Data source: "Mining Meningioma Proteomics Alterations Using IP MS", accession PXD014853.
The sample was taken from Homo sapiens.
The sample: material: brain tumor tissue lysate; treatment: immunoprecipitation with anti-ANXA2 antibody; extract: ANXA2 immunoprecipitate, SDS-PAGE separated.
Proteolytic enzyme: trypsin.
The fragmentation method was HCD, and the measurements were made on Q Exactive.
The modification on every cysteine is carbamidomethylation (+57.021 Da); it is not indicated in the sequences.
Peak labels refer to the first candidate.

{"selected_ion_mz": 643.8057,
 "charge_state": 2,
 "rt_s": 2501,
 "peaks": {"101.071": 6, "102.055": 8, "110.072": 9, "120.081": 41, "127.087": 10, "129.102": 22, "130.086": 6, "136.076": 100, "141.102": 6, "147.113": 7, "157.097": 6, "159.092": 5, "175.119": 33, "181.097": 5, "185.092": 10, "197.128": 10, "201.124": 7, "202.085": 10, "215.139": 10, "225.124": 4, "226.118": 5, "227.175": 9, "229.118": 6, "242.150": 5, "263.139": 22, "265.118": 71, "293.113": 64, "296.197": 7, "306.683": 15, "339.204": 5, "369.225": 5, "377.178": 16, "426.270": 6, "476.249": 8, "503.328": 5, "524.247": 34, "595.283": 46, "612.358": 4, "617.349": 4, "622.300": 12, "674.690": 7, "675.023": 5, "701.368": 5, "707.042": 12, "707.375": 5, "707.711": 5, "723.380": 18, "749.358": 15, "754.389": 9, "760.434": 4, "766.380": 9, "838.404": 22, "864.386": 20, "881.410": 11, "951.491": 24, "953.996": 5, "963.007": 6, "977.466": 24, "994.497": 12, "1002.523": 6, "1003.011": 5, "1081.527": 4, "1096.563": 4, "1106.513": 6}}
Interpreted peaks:
136.076,imm(Y)
265.118,a2
293.113,b2
595.283,y5
120.081,imm(F)
524.247,y4
175.119,y1
977.466,y8-NH3
864.386,y7-NH3
377.178,y3
749.358,y6-NH3
994.497,y8
881.410,y7
766.380,y6
102.055,imm(E)
201.124,int. LD-CO
229.118,int. LD
1106.513,y9-NH3
Proposed peptides:
1) YELDK[+43.0058]AFSDR | 0.75
2) [+43.0058]-YELDKAFSDR | 0.10
3) something else | 0.15
Protein match: Complement C3 (C3, P01024)
Species: Homo sapiens
Measured neutral mass: 1285.597 Da